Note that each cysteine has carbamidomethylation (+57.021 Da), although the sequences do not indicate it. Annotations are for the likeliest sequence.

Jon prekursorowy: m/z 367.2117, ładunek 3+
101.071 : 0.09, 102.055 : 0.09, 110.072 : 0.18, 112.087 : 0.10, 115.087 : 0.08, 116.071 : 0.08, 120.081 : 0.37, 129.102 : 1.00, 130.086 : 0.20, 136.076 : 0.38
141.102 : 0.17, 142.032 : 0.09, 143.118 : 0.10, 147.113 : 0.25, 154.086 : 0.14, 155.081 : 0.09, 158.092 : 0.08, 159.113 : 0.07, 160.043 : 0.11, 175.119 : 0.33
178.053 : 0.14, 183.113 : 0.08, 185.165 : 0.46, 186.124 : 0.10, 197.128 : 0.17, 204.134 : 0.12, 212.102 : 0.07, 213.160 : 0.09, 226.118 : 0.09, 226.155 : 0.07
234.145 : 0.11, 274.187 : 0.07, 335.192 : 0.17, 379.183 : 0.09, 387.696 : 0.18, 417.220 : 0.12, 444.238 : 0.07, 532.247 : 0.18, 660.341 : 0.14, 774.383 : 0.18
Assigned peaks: y(1) at 175.119, y(3) at 417.220, y(4) at 532.247, y(5) at 660.341, y(6) at 774.383, y(6)(2+) at 387.696, y(7)(2+) at 444.238, b(2) at 213.160, y(1)-17 at 158.092, y(6)-17(2+) at 379.183, a(2) at 185.165, imm(Q) at 101.071, imm(R-17) at 112.087
Rank 1: IVINKDQNR - confident, 99%
Error: -1.2 ppm; Matched intensity: 32%; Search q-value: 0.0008

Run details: Sample from Macrostomum lignano. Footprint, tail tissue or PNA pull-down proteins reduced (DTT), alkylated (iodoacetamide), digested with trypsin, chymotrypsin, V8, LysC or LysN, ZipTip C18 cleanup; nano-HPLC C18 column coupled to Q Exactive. Conditions of this sample: strain: DV1; material: adhesive footprints. The enzyme used for digestion was trypsin. The fragmentation method was HCD, and the measurements were made on Q Exactive.